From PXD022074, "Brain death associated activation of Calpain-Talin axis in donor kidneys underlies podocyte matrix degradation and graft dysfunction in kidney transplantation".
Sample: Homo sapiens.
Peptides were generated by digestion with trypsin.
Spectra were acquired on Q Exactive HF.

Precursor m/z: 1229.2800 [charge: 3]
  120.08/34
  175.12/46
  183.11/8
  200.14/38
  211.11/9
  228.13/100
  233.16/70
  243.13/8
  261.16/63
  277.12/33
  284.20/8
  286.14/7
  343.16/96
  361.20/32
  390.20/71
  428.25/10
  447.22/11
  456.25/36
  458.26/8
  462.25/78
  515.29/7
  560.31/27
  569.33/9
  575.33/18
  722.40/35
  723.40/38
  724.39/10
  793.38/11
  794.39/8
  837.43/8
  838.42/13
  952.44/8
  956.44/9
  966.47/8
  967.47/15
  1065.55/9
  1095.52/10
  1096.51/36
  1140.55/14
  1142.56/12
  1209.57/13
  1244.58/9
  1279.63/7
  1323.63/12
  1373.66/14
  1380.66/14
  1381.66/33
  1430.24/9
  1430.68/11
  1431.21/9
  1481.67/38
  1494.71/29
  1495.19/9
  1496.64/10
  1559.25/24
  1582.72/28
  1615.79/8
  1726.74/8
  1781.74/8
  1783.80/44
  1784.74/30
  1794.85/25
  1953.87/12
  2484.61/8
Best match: NLDILEGAITSAADQ[Deamidated]GAHIIVTPEDAIYGWNFNR
Confidence in the match: 65%
Alternatives: n/a
Precursor neutral mass: 3684.818 Da
Assignments: 120.08 (F immonium); 175.12 (y1); 200.14 (a2); 211.11 (b2-17); 228.13 (b2); 243.13 (int LE); 343.16 (b3); 428.25 (a4); 456.25 (b4); 569.33 (b5); 793.38 (y6); 956.44 (y7); 1140.55 (y9); 1142.56 (y20-18^2); 1244.58 (y22^2); 1323.63 (y24^2); 1430.68 (y26^2); 1481.67 (y12); 1494.71 (y28^2); 1559.25 (y29^2); 1582.72 (y13); 1615.79 (y30^2); 1794.85 (y15)